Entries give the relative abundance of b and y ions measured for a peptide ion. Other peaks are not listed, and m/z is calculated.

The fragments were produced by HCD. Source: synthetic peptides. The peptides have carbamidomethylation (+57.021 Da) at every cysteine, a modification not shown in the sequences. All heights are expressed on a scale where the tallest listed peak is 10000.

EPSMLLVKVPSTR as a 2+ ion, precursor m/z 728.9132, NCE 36
- 175.119/1400 "y1"
- 227.103/300 "b2"
- 276.167/200 "y2"
- 314.135/600 "b3"
- 445.175/700 "b4"
- 450.287/300 "y8(2+)"
- 460.251/6899 "y4"
- 506.829/200 "y9(2+)"
- 558.259/1000 "b5"
- 559.320/4500 "y5"
- 572.350/200 "y10(2+)"
- 664.392/600 "y12(2+)"
- 671.343/600 "b6"
- 687.415/8999 "y6"
- 786.483/9902 "y7"
- 899.567/10000 "y8"
- 1012.651/4099 "y9"
- 1143.692/1000 "y10"
- 1230.724/1700 "y11"

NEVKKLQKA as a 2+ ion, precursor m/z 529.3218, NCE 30
- 218.150/3701 "y2"
- 244.093/7300 "b2"
- 343.161/2500 "b3"
- 346.208/700 "y3"
- 358.245/200 "y6(2+)"
- 407.779/2900 "y7(2+)"
- 459.293/1000 "y4"
- 472.300/1600 "y8(2+)"
- 484.798/10000 "b8(2+)"
- 587.388/2600 "y5"
- 599.351/400 "b5"
- 712.435/1000 "b6"
- 715.482/4500 "y6"
- 814.551/4099 "y7"
- 840.494/2400 "b7"

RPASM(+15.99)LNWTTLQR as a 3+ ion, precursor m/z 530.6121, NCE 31
- 175.119/1801 "y1"
- 254.161/500 "b2"
- 259.158/200 "y4(2+)"
- 280.136/600 "b5(2+)"
- 303.178/1200 "y2"
- 309.682/200 "y5(2+)"
- 325.198/600 "b3"
- 336.679/200 "b6(2+)"
- 393.700/1100 "b7(2+)"
- 412.230/900 "b4"
- 416.262/2200 "y3"
- 486.740/1899 "b8(2+)"
- 517.309/9199 "y4"
- 537.263/200 "b9(2+)"
- 559.266/5698 "b5"
- 618.357/10000 "y5"
- 672.350/2900 "b6"
- 717.364/100 "y12(2+)"
- 786.393/5601 "b7"
- 804.436/5601 "y6"
- 918.479/1801 "y7"
- 972.472/500 "b8"
- 1031.563/300 "y8"

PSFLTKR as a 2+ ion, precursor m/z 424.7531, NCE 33
- 175.119/2800 "y1"
- 185.092/1899 "b2"
- 259.176/100 "y4(2+)"
- 303.214/500 "y2"
- 332.160/600 "b3"
- 332.711/400 "y5(2+)"
- 376.227/600 "y6(2+)"
- 404.262/2100 "y3"
- 517.346/3000 "y4"
- 664.414/5098 "y5"
- 751.446/10000 "y6"

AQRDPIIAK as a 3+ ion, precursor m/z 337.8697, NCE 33
- 147.113/8301 "y1"
- 166.121/100 "y3(2+)"
- 178.606/500 "b3(2+)"
- 200.103/700 "b2"
- 218.150/10000 "y2"
- 236.119/3799 "b4(2+)"
- 271.189/200 "y5(2+)"
- 284.646/1000 "b5(2+)"
- 331.234/4700 "y3"
- 356.204/2000 "b3"
- 406.753/300 "y7(2+)"
- 444.318/600 "y4"
- 471.231/8799 "b4"
- 541.371/500 "y5"
- 568.284/4099 "b5"
- 681.368/800 "b6"
- 794.452/200 "b7"

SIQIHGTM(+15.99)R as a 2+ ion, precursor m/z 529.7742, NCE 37
- 175.119/1698 "y1"
- 201.123/7549 "b2"
- 309.145/4717 "y5(2+)"
- 329.182/10000 "b3"
- 365.687/755 "y6(2+)"
- 423.202/755 "y3"
- 429.716/566 "y7(2+)"
- 442.266/755 "b4"
- 480.223/6226 "y4"
- 486.258/566 "y8(2+)"
- 579.325/566 "b5"
- 617.282/9243 "y5"
- 730.366/3774 "y6"
- 858.425/2830 "y7"

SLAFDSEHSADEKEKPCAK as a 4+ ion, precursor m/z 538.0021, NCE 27
- 147.113/100 "y1"
- 201.123/1600 "b2"
- 272.160/200 "b3"
- 430.737/100 "y7(2+)"
- 475.233/100 "y4"
- 495.258/700 "y8(2+)"
- 539.251/200 "y14(3+)"
- 577.593/700 "y15(3+)"
- 626.616/1899 "y16(3+)"
- 631.806/200 "y11(2+)"
- 644.620/500 "b17(3+)"
- 650.295/10000 "y17(3+)"
- 687.990/200 "y18(3+)"
- 700.335/300 "y12(2+)"
- 732.371/100 "y6"
- 808.373/300 "y14(2+)"
- 865.886/800 "y15(2+)"

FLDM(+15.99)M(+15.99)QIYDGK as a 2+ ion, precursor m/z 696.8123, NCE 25
- 147.113/600 "y1"
- 204.134/4700 "y2"
- 261.160/3701 "b2"
- 319.161/4299 "y3"
- 376.187/1700 "b3"
- 482.225/7002 "y4"
- 509.223/1000 "y8(2+)"
- 523.222/700 "b4"
- 566.736/6201 "y9(2+)"
- 595.309/1801 "y5"
- 623.278/4199 "y10(2+)"
- 670.258/700 "b5"
- 723.367/1300 "y6"
- 798.316/1100 "b6"
- 870.403/2100 "y7"
- 911.400/2400 "b7"
- 1017.438/1801 "y8"
- 1074.464/1100 "b8"
- 1132.465/10000 "y9"
- 1189.490/1700 "b9"
- 1245.549/600 "y10"
- 1246.512/100 "b10"

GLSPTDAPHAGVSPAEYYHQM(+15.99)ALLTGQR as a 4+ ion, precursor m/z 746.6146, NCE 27
- 171.113/5625 "b2"
- 175.119/417 "y1"
- 258.145/2708 "b3"
- 360.199/417 "y3"
- 461.247/625 "y4"
- 574.331/417 "y5"
- 585.806/833 "y10(2+)"
- 598.626/1666 "y15(3+)"
- 627.637/625 "y16(3+)"
- 667.338/417 "y11(2+)"
- 687.415/417 "y6"
- 748.869/625 "y12(2+)"
- 749.032/833 "y20(3+)"
- 758.452/417 "y7"
- 781.383/1666 "y21(3+)"
- 805.062/1459 "y22(3+)"
- 813.391/833 "y13(2+)"
- 843.404/1459 "y23(3+)"
- 848.909/625 "y14(2+)"
- 875.420/208 "b25(3+)"
- 877.087/3333 "y24(3+)"
- 897.436/3333 "y15(2+)"
- 905.487/625 "y8"
- 909.438/10000 "y25(3+)"
- 938.449/6250 "y26(3+)"
- 940.952/2084 "y16(2+)"
- 990.486/417 "y17(2+)"
- 1018.997/1666 "y18(2+)"
- 1033.546/625 "y9"
- 1054.515/833 "y19(2+)"
- 1170.605/417 "y10"
- 1171.571/833 "y21(2+)"

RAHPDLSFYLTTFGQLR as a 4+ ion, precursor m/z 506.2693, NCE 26
- 175.119/500 "y1"
- 183.106/200 "b3(2+)"
- 228.146/100 "b2"
- 288.203/400 "y2"
- 289.146/1100 "b5(2+)"
- 310.679/1300 "y5(2+)"
- 345.688/800 "b6(2+)"
- 361.203/1000 "y6(2+)"
- 363.182/200 "b9(3+)"
- 365.204/3401 "b3"
- 389.204/2000 "b7(2+)"
- 400.877/100 "b10(3+)"
- 411.727/300 "y7(2+)"
- 416.262/900 "y3"
- 434.559/600 "b11(3+)"
- 462.738/6099 "b8(2+)"
- 473.283/10000 "y4"
- 536.272/100 "b14(3+)"
- 544.270/9702 "b9(2+)"
- 577.284/300 "b5"
- 600.812/2300 "b10(2+)"
- 620.352/9102 "y5"
- 651.336/600 "b11(2+)"
- 690.368/400 "b6"
- 721.399/5601 "y6"
- 777.400/700 "b7"
- 822.447/3501 "y7"
- 924.469/3201 "b8"
- 935.531/200 "y8"
- 1087.532/1500 "b9"